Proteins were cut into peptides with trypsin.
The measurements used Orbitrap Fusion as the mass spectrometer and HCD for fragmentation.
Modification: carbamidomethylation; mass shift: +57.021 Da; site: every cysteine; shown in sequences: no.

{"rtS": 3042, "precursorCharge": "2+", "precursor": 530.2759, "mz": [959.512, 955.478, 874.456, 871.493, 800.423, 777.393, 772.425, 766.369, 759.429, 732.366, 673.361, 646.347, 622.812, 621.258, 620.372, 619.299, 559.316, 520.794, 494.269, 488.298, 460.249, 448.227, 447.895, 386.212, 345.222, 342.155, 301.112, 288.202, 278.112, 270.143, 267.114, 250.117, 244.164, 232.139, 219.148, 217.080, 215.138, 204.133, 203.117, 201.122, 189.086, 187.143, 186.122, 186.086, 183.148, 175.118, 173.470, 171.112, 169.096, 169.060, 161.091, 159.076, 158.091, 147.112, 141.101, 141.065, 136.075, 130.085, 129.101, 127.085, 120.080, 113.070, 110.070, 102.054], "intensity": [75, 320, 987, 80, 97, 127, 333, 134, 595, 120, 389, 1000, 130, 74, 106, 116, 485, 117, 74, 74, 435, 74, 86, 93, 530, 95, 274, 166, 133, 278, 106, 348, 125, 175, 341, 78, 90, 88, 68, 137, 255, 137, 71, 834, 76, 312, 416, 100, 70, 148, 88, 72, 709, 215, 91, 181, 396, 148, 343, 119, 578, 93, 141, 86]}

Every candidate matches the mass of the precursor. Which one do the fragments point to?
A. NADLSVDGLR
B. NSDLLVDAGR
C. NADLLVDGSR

Option A, NADLSVDGLR. How many b and y ions match? 10 for A, 2 for B and 6 for C.

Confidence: 99%
Peak labels:
158.09,a2
169.06,b2-NH3
171.11,int. GL
175.12,y1
186.09,b2
201.12,int. LS
288.20,y2
301.11,b3
345.22,y3
460.25,y4
559.32,y5
646.35,y6
759.43,y7
874.46,y8